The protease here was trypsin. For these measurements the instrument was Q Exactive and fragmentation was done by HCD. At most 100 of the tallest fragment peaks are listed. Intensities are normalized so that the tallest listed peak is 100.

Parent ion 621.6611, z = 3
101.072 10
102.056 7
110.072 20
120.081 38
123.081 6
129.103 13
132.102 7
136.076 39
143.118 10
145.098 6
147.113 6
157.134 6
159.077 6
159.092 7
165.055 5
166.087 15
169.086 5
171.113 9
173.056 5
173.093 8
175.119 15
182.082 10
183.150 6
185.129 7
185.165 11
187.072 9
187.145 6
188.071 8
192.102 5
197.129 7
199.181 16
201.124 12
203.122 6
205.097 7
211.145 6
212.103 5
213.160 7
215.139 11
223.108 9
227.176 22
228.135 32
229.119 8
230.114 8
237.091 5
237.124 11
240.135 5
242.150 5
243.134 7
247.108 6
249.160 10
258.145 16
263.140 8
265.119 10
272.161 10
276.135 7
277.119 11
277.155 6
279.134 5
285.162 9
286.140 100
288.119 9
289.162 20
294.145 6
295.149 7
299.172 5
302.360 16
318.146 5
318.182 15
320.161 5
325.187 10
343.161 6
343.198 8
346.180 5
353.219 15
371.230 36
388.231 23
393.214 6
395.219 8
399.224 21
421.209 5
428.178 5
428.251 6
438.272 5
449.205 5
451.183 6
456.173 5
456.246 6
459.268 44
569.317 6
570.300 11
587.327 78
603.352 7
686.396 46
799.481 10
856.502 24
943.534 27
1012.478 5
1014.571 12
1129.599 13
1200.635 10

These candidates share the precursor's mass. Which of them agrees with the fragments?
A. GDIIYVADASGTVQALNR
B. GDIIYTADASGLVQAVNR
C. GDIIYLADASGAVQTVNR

B.

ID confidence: confident
Fragment matches: 101.072 (imm. Q); 136.076 (imm. Y); 143.118 (internal GL-CO); 145.098 (internal TA-CO); 159.077 (internal AS); 171.113 (internal GL); 173.056 (b2+); 173.093 (internal TA); 175.119 (y1+); 185.165 (internal LV-CO); 187.072 (internal AD); 199.181 (internal II-CO); 201.124 (internal DI-CO); 213.160 (internal LV); 227.176 (internal II); 228.135 (internal VQ); 229.119 (internal DI); 237.124 (internal YT-CO); 247.108 (internal YT-H2O); 249.160 (internal IY-CO); 258.145 (a3+); 265.119 (internal YT); 277.155 (internal IY); 286.140 (b3+); 288.119 (internal TAD); 289.162 (y2+); 299.172 (internal VQA); 371.230 (a4+); 388.231 (y3+); 399.224 (b4+); 451.183 (internal YTAD); 459.268 (y4+); 570.300 (y5-NH3+); 587.327 (y5+); 686.396 (y6+); 799.481 (y7+); 856.502 (y8+); 943.534 (y9+); 1014.571 (y10+); 1129.599 (y11+); 1200.635 (y12+)